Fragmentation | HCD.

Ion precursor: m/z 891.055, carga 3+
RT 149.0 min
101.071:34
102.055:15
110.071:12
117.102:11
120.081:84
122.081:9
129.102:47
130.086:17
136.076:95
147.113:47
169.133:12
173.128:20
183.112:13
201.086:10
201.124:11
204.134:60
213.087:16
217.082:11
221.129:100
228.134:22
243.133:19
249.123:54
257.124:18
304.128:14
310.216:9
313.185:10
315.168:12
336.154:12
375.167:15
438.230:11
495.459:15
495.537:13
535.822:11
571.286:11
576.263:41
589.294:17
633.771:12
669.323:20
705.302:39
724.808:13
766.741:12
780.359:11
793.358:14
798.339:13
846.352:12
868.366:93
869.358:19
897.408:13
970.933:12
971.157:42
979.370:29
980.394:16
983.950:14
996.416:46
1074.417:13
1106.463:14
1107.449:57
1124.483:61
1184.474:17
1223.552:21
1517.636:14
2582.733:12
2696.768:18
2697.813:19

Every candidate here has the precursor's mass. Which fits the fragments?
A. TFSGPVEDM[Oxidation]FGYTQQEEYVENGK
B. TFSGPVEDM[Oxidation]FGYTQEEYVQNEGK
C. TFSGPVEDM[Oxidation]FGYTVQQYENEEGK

C, TFSGPVEDM[Oxidation]FGYTVQQYENEEGK.

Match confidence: near certain
Labelled peaks: 101.07 -> imm Q | 102.06 -> imm E | 120.08 -> imm F | 129.10 -> y1-H2O | 130.09 -> y1-NH3 | 136.08 -> imm Y | 147.11 -> y1 | 173.13 -> int(TV-CO) | 183.11 -> int(TV-H2O) | 201.12 -> int(TV) | 204.13 -> y2 | 221.13 -> a2 | 228.13 -> int(VQ) | 249.12 -> b2 | 257.12 -> int(QQ) | 315.17 -> y3-H2O | 336.15 -> b3 | 375.17 -> b4-H2O | 571.29 -> b6-H2O | 576.26 -> y5 | 589.29 -> b6 | 705.30 -> y6 | 868.37 -> y7 | 980.39 -> b9 | 996.42 -> y8 | 1106.46 -> y9-H2O | 1107.45 -> y9-NH3 | 1124.48 -> y9 | 1184.47 -> b11 | 1223.55 -> y10